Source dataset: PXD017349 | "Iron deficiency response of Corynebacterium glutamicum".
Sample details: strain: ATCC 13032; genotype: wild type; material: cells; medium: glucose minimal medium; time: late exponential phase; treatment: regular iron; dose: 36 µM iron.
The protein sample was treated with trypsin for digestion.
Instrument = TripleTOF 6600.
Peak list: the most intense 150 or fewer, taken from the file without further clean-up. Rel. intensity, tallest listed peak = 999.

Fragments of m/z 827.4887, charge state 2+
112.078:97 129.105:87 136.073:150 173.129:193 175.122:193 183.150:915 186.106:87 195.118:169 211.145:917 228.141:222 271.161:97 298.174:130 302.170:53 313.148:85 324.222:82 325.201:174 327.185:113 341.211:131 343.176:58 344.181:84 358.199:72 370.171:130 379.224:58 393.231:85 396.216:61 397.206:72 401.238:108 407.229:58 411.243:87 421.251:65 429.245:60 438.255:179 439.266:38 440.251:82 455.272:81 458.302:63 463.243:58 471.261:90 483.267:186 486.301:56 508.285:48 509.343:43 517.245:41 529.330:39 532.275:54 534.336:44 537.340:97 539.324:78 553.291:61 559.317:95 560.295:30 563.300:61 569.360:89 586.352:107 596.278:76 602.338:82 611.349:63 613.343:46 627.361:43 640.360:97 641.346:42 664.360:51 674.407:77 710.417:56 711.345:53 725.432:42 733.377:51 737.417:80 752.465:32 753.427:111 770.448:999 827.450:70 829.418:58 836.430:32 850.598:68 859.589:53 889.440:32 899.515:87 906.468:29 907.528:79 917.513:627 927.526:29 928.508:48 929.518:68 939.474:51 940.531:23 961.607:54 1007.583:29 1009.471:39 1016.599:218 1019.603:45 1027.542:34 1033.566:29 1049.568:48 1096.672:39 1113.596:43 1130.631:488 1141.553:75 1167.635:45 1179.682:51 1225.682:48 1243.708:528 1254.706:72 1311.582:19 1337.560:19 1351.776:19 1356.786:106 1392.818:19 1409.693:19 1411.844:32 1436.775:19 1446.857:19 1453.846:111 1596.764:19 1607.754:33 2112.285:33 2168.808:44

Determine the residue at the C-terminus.
R (arginine).

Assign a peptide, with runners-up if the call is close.
  SIPILNVFPSQGIIR	very high

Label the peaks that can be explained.
173.129 is a2+ | 298.174 is b3+ | 313.148 is int. PSQ | 370.171 is int. PSQG | 458.302 is y4+ | 537.340 is int. PILNV | 753.427 is y7-NH3+ | 770.448 is y7+ | 917.513 is y8+ | 1113.596 is y10-NH3+ | 1130.631 is y10+ | 1243.708 is y11+ | 1356.786 is y12+ | 1453.846 is y13+